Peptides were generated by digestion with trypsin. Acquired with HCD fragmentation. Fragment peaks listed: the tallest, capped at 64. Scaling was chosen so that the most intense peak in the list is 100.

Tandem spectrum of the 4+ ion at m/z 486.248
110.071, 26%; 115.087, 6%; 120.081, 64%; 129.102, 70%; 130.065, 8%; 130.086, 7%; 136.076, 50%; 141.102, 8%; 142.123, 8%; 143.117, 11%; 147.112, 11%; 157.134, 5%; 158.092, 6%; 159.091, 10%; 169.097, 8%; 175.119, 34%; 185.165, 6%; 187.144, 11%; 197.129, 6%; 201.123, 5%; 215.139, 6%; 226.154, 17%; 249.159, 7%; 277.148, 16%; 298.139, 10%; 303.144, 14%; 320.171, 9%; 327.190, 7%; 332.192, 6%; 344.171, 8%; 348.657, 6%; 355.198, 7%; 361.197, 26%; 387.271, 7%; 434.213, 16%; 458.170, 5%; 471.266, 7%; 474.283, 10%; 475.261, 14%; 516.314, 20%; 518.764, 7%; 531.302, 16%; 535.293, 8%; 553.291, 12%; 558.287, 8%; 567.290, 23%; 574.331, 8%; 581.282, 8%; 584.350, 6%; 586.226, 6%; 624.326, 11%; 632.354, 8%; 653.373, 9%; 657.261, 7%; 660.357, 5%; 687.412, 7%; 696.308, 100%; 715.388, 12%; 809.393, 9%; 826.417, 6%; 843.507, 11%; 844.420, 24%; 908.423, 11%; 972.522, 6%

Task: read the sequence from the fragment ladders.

A precursor at m/z 486.248 with charge 4+ means a neutral mass of 1940.963 Da.

The y ladder begins at 19.018 (water plus a proton) and is read from the C-terminus:
y1 175.119: +156.101 = R
y2 361.197: +186.078 = W
y3 474.283: +113.086 = L/I
y4 531.302: +57.019 = G
y5 632.354: +101.052 = T
y7 908.423: +276.069 = a gap that may be E + M(+15.99) (this step gives no order)
Remaining mass between the last y ion and MH+: 1033.55 = an unread stretch

With a proton (1.007) as the starting point, the b ladder from the N-terminus reads:
b2 320.171: +319.164 = a gap that may be R + Y (this step gives no order)
b3 434.213: +114.042 = N
b4 581.282: +147.069 = F
b5 696.308: +115.026 = D
b6 809.393: +113.085 = L/I

Joining the ladders at b 809.393 and y 908.423: 225.16 = a gap that may be K + P (this step gives no order)

So far the sequence reads <319.164>NFDL<225.16><276.069>TGLWR, with masses in place of the unread parts. I and L are not distinguished.

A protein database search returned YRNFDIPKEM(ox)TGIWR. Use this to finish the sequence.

Gap 319.164 -> YR (319.164)
Gap 225.16 -> PK (225.148)
Gap 276.069 -> EM(ox) (276.078)
Calculated mass 1940.957 Da; observed 1940.963 Da.

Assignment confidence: 0.99
Fragment matches:
ion	m/z
y1	175.119
y2	361.197
y3	474.283
y4	531.302
y5	632.354
y7	908.423
y8²⁺	518.764
y9²⁺	567.290
b2	320.171
b3	434.213
b4	581.282
b5	696.308
b5²⁺	348.657
b6	809.393
y1-NH3	158.092
y2-NH3	344.171
y6-CH4SO	715.388
y8-CH4SO	972.522
y9-CH4SO²⁺	535.293
y9-H2O²⁺	558.287
b2-NH3	303.144
a4	553.291
int(PK)	226.154
int(PKE)	355.198
immonium F	120.081
immonium Y	136.076
immonium W	159.091